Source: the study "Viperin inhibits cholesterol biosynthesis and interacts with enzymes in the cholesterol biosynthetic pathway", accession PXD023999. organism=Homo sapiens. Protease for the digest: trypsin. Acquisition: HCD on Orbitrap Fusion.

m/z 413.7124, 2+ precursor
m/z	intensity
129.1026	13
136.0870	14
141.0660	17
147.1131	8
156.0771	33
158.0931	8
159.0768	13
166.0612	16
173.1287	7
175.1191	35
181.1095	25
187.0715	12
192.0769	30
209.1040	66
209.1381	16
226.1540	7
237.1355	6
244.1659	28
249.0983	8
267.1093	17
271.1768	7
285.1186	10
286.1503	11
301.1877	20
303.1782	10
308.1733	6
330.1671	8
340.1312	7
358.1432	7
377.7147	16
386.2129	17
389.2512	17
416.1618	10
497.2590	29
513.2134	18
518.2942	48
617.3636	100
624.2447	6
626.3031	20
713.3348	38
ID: LSEGHQR 0.98
Mods: none | Molecular formula: C33H55N13O12 | Error: +1.1 ppm | Share of listed intensity explained: 21% | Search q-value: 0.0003 | Species: Homo sapiens | Measured neutral mass: 825.410 Da | Termini: one end was not made by the enzyme | Order not shown by the fragments: G4-H5
Ion assignments:
158.09  y(1)-NH3
173.13  a(2)
175.12  y(1)
286.15  y(2)-NH3
303.18  y(2)
330.17  b(3)
497.26  y(4)
626.30  y(5)
713.33  y(6)